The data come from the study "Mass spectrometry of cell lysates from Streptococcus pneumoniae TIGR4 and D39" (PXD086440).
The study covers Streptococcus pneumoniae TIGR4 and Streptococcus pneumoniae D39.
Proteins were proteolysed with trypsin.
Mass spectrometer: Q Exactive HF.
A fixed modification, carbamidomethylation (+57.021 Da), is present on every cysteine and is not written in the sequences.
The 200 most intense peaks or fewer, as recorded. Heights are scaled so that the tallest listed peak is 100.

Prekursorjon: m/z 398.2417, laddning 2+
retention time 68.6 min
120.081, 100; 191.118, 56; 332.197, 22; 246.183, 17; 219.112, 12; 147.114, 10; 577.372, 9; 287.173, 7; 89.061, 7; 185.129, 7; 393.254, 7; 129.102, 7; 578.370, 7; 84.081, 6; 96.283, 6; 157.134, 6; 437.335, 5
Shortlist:
1. AFALFVK: near certain, 99%
PTMs: none
Calculated monoisotopic mass: 794.4691 Da
Explained intensity: 91%
Protein: DUF4231 domain-containing protein (SPD_1729, A0A0H2ZND7)
Organism: Streptococcus pneumoniae
Marked peaks:
immonium F 120.08
a2 191.12
int FAL 332.20
y2 246.18
b2 219.11
y1 147.11
y5 577.37
int AL 185.13
y3 393.25
y1-H2O 129.10
y5 13C 578.37
immonium K-NH3 84.08
int AL-CO 157.13